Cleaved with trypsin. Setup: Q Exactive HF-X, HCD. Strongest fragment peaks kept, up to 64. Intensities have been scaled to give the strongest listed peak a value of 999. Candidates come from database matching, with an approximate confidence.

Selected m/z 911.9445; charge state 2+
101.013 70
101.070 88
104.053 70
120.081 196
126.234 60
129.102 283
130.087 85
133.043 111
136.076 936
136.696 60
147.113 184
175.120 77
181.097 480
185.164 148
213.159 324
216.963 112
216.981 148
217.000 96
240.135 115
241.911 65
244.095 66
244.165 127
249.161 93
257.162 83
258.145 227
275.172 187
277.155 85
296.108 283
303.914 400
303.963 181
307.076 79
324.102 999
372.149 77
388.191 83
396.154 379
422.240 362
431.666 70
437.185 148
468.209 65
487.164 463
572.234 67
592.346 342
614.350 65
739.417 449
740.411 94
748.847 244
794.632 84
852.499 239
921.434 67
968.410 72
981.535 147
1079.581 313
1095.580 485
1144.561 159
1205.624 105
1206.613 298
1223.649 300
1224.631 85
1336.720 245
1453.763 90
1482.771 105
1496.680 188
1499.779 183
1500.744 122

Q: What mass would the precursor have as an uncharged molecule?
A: By the relation M = (m/z − 1.00728) × 2, M is 1821.874 Da.

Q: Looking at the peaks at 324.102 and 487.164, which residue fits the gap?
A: Observed 163.062, residue mass 163.063, matched to tyrosine (Y).

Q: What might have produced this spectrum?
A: {"YC[Carbamidomethyl]YLQNEIFGLFQK": "99%"}

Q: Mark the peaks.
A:
324.102	b(2)+
136.076	immonium Y
1095.580	y(9)+
487.164	b(3)+
739.417	y(6)+
422.240	y(3)+
592.346	y(5)+
1223.649	y(10)+
1206.613	y(10)-NH3+
129.102	y(1)-H2O+
296.108	a(2)+
1336.720	y(11)+
852.499	y(7)+
258.145	y(2)-NH3+
120.081	immonium F
275.172	y(2)+
147.113	y(1)+
1499.779	y(12)+
437.185	internal C[Carbamidomethyl]YL
981.535	y(8)+
133.043	immonium C(cam)
1205.624	y(10)-H2O+
1482.771	y(12)-NH3+
249.161	internal YL-CO
101.070	immonium Q
277.155	internal YL
130.087	y(1)-NH3+
257.162	y(2)-H2O+
372.149	internal QNE
244.095	internal NE

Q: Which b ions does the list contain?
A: b2 and b3.

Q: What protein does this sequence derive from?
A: Desmoplakin (Dsp, E9Q557), residues 751 to 764.